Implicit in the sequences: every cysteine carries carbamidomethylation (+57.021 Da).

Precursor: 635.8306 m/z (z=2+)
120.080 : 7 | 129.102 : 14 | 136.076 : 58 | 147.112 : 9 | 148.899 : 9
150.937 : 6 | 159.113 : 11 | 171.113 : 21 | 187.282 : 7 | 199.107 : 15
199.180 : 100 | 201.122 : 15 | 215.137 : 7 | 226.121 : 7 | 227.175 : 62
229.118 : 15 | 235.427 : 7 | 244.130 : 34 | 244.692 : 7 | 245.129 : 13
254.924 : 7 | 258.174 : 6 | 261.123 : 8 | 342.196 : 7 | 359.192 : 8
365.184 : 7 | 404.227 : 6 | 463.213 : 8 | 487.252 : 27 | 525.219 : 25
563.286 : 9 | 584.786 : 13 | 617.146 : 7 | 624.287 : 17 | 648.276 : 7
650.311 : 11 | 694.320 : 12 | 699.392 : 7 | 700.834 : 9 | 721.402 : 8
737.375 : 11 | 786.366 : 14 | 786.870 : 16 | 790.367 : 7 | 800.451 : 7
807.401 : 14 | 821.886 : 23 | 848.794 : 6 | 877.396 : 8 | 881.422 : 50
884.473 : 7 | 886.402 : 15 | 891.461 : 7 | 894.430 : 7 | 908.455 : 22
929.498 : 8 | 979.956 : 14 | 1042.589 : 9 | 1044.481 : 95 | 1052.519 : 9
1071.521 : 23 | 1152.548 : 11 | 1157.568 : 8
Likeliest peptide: LLYGSLVCMSK
Posterior probability: 0.99
Calculated mass: 1269.6461 Da; Mass error: +0.4 ppm; Share of listed intensity explained: 46%; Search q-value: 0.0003; Source protein: NFX1-type zinc finger-containing protein 1 (ZNFX1, Q9P2E3); Protein positions: 448-458; Neutral mass: 1269.647 Da; Residues the ladder does not order: G4-S5, M9-S10
Matched peaks:
120.080 : 7 "?" | 129.102 : 14 "y1-H2O" | 136.076 : 58 "Y immonium" | 147.112 : 9 "y1" | 148.899 : 9 "?"
150.937 : 6 "?" | 159.113 : 11 "?" | 171.113 : 21 "?" | 187.282 : 7 "?" | 199.107 : 15 "?"
199.180 : 100 "a2" | 201.122 : 15 "SL internal" | 215.137 : 7 "?" | 226.121 : 7 "?" | 227.175 : 62 "b2"
229.118 : 15 "?" | 235.427 : 7 "?" | 244.130 : 34 "?" | 244.692 : 7 "?" | 245.129 : 13 "?"
254.924 : 7 "?" | 258.174 : 6 "?" | 261.123 : 8 "?" | 342.196 : 7 "?" | 359.192 : 8 "?"
365.184 : 7 "y3" | 404.227 : 6 "?" | 463.213 : 8 "?" | 487.252 : 27 "?" | 525.219 : 25 "y4"
563.286 : 9 "?" | 584.786 : 13 "?" | 617.146 : 7 "?" | 624.287 : 17 "y5" | 648.276 : 7 "?"
650.311 : 11 "?" | 694.320 : 12 "?" | 699.392 : 7 "?" | 700.834 : 9 "?" | 721.402 : 8 "?"
737.375 : 11 "y6" | 786.366 : 14 "?" | 786.870 : 16 "?" | 790.367 : 7 "?" | 800.451 : 7 "?"
807.401 : 14 "?" | 821.886 : 23 "?" | 848.794 : 6 "?" | 877.396 : 8 "?" | 881.422 : 50 "y8"
884.473 : 7 "?" | 886.402 : 15 "?" | 891.461 : 7 "?" | 894.430 : 7 "?" | 908.455 : 22 "?"
929.498 : 8 "?" | 979.956 : 14 "?" | 1042.589 : 9 "?" | 1044.481 : 95 "y9" | 1052.519 : 9 "?"
1071.521 : 23 "?" | 1152.548 : 11 "?" | 1157.568 : 8 "y10"

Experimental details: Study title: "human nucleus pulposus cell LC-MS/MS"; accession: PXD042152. Sampled organism(s): Homo sapiens. Conditions of this sample: material: nucleus pulposus cells; treatment: antibody immunoprecipitation; extract: co-immunoprecipitate, SDS-PAGE in-gel digest. Digested with trypsin. The mass spectrometer used was Q Exactive, with HCD as the fragmentation method.